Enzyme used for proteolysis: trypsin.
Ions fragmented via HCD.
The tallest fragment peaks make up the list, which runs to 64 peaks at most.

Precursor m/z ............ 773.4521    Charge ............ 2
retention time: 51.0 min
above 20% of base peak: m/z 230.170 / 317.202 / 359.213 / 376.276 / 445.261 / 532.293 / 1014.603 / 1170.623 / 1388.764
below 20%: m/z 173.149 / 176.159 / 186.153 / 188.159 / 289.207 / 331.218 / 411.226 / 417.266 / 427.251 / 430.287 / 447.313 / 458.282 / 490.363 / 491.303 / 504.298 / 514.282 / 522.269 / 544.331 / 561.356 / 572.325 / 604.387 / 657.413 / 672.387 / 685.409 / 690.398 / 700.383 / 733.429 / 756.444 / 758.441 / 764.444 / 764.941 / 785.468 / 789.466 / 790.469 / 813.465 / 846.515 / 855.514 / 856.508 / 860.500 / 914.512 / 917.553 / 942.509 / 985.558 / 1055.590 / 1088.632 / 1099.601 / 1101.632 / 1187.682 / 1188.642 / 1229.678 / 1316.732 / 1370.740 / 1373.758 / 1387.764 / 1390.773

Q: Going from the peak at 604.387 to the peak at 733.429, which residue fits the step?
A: gap=129.042; residue=glutamate (E); residue mass=129.043

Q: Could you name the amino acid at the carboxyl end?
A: Lysine, written K.

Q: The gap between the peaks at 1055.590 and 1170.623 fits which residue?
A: The peaks are 115.033 apart, matching aspartate (D) with residue mass 115.027.

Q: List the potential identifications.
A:
  [TMT6plex]-SQSPALELDK[TMT6plex] - very likely, 90%

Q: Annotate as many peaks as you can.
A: 230.170 intact tag, 289.207 a1, 317.202 b1, 376.276 y1, 411.226 internal PALE, 417.266 a2, 427.251 b2-H2O, 445.261 b2, 491.303 y2, 504.298 a3, 514.282 b3-H2O, 532.293 b3, 604.387 y3, 672.387 a5, 700.383 b5, 733.429 y4, 764.444 p-H2O²⁺, 764.941 p-NH3²⁺, 785.468 a6, 813.465 b6, 846.515 y5, 914.512 a7, 917.553 y6, 942.509 b7, 1014.603 y7, 1055.590 b8, 1101.632 y8, 1170.623 b9

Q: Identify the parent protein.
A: Nuclear receptor-binding protein (NRBP1, Q9UHY1, Homo sapiens), residues 383 to 392 (not unique: other genes encoding it, 1).

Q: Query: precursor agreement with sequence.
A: Using the theoretical m/z of 773.4481, one obtains an error of +5.2 ppm.